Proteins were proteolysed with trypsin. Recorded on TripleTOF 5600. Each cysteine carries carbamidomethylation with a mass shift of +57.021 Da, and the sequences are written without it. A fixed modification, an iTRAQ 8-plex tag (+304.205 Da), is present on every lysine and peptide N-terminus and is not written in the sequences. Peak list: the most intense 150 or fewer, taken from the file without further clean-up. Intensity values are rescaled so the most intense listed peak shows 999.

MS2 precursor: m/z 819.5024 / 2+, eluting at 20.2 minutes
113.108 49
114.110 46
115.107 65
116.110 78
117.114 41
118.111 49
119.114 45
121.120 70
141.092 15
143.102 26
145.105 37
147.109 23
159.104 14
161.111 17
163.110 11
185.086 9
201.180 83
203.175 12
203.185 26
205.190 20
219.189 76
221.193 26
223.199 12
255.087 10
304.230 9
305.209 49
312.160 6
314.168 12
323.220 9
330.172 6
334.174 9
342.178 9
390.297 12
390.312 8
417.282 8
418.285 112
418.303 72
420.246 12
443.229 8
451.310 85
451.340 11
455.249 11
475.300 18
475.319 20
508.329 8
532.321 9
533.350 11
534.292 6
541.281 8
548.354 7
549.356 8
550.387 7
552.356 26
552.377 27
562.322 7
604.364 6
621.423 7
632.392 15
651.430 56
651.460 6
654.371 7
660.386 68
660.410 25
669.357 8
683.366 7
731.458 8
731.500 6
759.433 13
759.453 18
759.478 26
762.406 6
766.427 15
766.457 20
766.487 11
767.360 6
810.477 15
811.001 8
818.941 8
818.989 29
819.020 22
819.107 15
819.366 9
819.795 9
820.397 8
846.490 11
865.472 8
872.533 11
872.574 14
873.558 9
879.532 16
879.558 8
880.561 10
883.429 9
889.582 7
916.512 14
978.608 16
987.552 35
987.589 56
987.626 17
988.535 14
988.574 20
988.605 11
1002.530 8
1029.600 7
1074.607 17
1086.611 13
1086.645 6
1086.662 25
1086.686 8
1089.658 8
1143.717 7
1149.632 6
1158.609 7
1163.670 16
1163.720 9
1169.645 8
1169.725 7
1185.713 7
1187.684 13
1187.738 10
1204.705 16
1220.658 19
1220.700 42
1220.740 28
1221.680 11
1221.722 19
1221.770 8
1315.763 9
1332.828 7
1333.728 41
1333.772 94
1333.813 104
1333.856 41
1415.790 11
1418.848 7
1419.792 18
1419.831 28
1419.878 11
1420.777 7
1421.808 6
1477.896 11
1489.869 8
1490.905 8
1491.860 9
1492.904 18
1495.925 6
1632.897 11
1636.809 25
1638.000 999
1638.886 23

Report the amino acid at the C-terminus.
Lysine (K)

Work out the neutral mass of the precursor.
First m/z − 1.00728, then × 2: 1636.990 Da.

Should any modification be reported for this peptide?
Modifications to report: none.

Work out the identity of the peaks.
- tag reporter, 113.108
- tag reporter, 114.110
- tag reporter, 115.107
- tag reporter, 116.110
- tag reporter, 117.114
- tag reporter, 118.111
- tag reporter, 119.114
- tag reporter, 121.120
- intact tag, 305.209
- a1, 390.297
- b1, 418.303
- y1, 451.310
- b2, 475.319
- y2, 552.356
- y3, 651.430
- b4, 660.410
- b5, 759.478
- y4, 766.457
- p-NH3^2, 811.001
- b6, 872.533
- y5, 879.532
- y6, 978.608
- b7, 987.589
- b8, 1086.662
- y7-NH3, 1089.658
- y8, 1163.670
- b9, 1187.684
- y9, 1220.700
- p, 1638.000

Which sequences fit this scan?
{"IGGQVLDVTK": 0.99}

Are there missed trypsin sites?
No missed cleavages.

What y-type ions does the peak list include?
y1, y2, y3, y4, y5, y6, y8 and y9.

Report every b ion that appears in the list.
b1, b2, b4, b5, b6, b7, b8 and b9.